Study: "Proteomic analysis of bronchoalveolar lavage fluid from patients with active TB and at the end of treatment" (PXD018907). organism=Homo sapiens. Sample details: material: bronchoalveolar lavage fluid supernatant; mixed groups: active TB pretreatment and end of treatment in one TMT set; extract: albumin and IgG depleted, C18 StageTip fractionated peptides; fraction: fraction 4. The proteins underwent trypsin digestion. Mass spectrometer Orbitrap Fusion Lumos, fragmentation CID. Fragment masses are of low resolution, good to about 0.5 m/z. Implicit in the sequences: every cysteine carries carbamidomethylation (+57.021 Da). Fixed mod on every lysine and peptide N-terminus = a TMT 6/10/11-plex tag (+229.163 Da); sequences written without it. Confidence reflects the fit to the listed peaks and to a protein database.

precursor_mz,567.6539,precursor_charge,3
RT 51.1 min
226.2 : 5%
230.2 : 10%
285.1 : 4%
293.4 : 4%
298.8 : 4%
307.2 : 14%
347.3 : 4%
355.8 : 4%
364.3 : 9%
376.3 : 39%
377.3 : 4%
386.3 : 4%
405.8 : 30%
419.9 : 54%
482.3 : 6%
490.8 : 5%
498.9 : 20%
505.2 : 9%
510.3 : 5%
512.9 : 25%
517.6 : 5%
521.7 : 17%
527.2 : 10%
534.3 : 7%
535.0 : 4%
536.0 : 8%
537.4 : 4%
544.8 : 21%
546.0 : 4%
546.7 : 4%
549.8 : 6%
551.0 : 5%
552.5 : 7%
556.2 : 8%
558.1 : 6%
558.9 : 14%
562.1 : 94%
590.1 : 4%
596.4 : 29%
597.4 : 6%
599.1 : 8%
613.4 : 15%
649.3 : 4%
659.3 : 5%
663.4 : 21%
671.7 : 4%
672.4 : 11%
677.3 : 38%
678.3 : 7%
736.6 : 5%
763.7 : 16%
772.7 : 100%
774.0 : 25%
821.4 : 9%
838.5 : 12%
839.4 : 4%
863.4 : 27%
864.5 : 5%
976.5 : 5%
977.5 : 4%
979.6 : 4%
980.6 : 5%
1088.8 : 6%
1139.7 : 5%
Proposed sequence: RLNPQWDGEK, 0.99
PTMs: only the fixed ones | Molecular formula: C70[13C]8H123N19[15N]2O21 | Theoretical neutral mass: 1699.9411 Da | Intensity explained: 42% | Bond coverage: 8 of 9 | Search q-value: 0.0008 | Protein: Lactoperoxidase (LPO, P22079) | Location: 399-408 | Measured neutral mass: 1699.940 Da | Residues the ladder does not order: L2-N3
Marked peaks:
226.2 : 5% [?]
230.2 : 10% [?]
285.1 : 4% [?]
293.4 : 4% [?]
298.8 : 4% [?]
307.2 : 14% [b3 2+]
347.3 : 4% [?]
355.8 : 4% [b4 2+]
364.3 : 9% [?]
376.3 : 39% [y1]
377.3 : 4% [y1 isotope]
386.3 : 4% [b1]
405.8 : 30% [?]
419.9 : 54% [b5 2+]
482.3 : 6% [b2-NH3]
490.8 : 5% [?]
498.9 : 20% [?]
505.2 : 9% [y2]
510.3 : 5% [?]
512.9 : 25% [b6 2+]
517.6 : 5% [?]
521.7 : 17% [?]
527.2 : 10% [?]
534.3 : 7% [?]
535.0 : 4% [?]
536.0 : 8% [?]
537.4 : 4% [?]
544.8 : 21% [y7 2+]
546.0 : 4% [?]
546.7 : 4% [?]
549.8 : 6% [?]
551.0 : 5% [?]
552.5 : 7% [?]
556.2 : 8% [?]
558.1 : 6% [?]
558.9 : 14% [?]
562.1 : 94% [?]
590.1 : 4% [?]
596.4 : 29% [b3-NH3]
597.4 : 6% [b3-NH3 isotope]
599.1 : 8% [?]
613.4 : 15% [b3]
649.3 : 4% [?]
659.3 : 5% [y4-H2O]
663.4 : 21% [b9 2+]
671.7 : 4% [?]
672.4 : 11% [?]
677.3 : 38% [y4]
678.3 : 7% [y4 isotope]
736.6 : 5% [?]
763.7 : 16% [?]
772.7 : 100% [?]
774.0 : 25% [?]
821.4 : 9% [b5-NH3]
838.5 : 12% [b5]
839.4 : 4% [b5 isotope]
863.4 : 27% [y5]
864.5 : 5% [y5 isotope]
976.5 : 5% [?]
977.5 : 4% [?]
979.6 : 4% [?]
980.6 : 5% [?]
1088.8 : 6% [?]
1139.7 : 5% [b7]